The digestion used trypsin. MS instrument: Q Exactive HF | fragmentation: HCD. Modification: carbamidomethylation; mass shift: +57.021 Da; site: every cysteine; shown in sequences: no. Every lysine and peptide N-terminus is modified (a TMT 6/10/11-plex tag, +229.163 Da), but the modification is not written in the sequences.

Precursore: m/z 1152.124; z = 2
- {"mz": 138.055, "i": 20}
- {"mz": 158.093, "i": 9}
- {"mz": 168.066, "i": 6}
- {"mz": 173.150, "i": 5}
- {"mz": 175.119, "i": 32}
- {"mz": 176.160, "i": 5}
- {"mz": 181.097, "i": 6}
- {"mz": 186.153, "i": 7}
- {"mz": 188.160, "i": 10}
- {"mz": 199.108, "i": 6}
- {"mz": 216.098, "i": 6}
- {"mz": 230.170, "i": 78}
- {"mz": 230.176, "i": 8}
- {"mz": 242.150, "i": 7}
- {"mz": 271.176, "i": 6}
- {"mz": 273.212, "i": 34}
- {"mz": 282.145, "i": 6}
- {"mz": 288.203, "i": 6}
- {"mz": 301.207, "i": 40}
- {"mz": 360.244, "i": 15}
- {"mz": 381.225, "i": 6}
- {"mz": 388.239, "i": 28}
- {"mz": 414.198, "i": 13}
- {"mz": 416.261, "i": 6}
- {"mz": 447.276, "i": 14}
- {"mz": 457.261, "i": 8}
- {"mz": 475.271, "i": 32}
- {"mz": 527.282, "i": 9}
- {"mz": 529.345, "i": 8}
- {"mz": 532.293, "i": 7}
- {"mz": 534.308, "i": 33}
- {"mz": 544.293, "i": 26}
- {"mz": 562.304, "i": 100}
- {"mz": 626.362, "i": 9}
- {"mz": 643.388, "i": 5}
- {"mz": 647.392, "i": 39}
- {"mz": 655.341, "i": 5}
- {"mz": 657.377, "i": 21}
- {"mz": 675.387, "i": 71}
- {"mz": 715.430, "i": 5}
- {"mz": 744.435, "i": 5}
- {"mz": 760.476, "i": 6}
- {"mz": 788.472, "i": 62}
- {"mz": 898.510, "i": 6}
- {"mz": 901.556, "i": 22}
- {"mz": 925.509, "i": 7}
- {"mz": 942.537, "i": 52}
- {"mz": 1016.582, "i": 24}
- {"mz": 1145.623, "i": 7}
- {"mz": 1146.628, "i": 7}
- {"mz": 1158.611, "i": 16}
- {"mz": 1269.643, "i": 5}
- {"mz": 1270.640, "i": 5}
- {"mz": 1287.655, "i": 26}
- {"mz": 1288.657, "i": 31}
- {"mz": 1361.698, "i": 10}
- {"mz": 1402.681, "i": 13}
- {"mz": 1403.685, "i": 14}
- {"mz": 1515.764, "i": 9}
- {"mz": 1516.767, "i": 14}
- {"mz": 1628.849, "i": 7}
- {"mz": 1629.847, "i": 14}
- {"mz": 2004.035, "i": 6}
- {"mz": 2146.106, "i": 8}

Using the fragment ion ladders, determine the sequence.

Taking the precursor at m/z 1152.124 with its charge of 2+, we get a neutral mass of 2302.233 Da.

y ladder as read from the C-terminus, with water plus a proton (19.018) as the base:
y1 175.119: +156.101 = R
y2 288.203: +113.084 = L/I
y3 416.261: +128.058 = Q
y4 529.345: +113.084 = L/I
y5 643.388: +114.043 = N
y6 744.435: +101.047 = T
y8 942.537: +198.102 = maybe P + T; order not shown
y10 1158.611: +216.074 = maybe D + T, or E + S; order not shown
y11 1287.655: +129.044 = E
y12 1402.681: +115.026 = D
y13 1515.764: +113.083 = L/I
y14 1628.849: +113.085 = L/I
From the final y ion to the whole peptide (MH+): 674.39 = a stretch of undetermined residues

The b series goes from the N-terminus, and its starting value is a proton (1.007):
b1 301.207: +300.200 = A with the terminal +229.16
b2 388.239: +87.032 = S
b3 475.271: +87.032 = S
b4 562.304: +87.033 = S
b5 675.387: +113.083 = L/I
b6 788.472: +113.085 = L/I
b7 901.556: +113.084 = L/I
b8 1016.582: +115.026 = D
b9 1145.623: +129.041 = E
b11 1361.698: +216.075 = maybe D + T, or E + S; order not shown

Sequence with mass gaps: ASSSLLLDE[gap 216.075][gap 198.102]TNLQLR. L = Leu or Ile.

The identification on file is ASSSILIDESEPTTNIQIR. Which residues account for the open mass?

216.075 = SE (calculated 216.075)
198.102 = PT (calculated 198.100)
Peptide mass: 2302.222 Da (calculated).

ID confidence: 0.99
Peaks accounted for:
y1-NH3: 158.093
y1: 175.119
internal PT-H2O: 181.097
internal PT: 199.108
internal TN: 216.098
whole tag: 230.170
internal IQ: 242.150
y2-NH3: 271.176
a1: 273.212
y2: 288.203
b1: 301.207
a2: 360.244
b2: 388.239
internal PTTN: 414.198
y3: 416.261
a3: 447.276
b3-H2O: 457.261
b3: 475.271
y9-H2O++: 527.282
y4: 529.345
a4: 534.308
b4-H2O: 544.293
b4: 562.304
y5-NH3: 626.362
y5: 643.388
a5: 647.392
internal PTTNIQ: 655.341
b5-H2O: 657.377
b5: 675.387
y6: 744.435
a6: 760.476
b6: 788.472
b7: 901.556
y8-NH3: 925.509
y8: 942.537
b8: 1016.582
b9: 1145.623
b9 13C: 1146.628
y10: 1158.611
y11-H2O: 1269.643
y11-H2O 13C: 1270.640
y11: 1287.655
y11 13C: 1288.657
b11: 1361.698
y12: 1402.681
y12 13C: 1403.685
y13: 1515.764
y13 13C: 1516.767
y14: 1628.849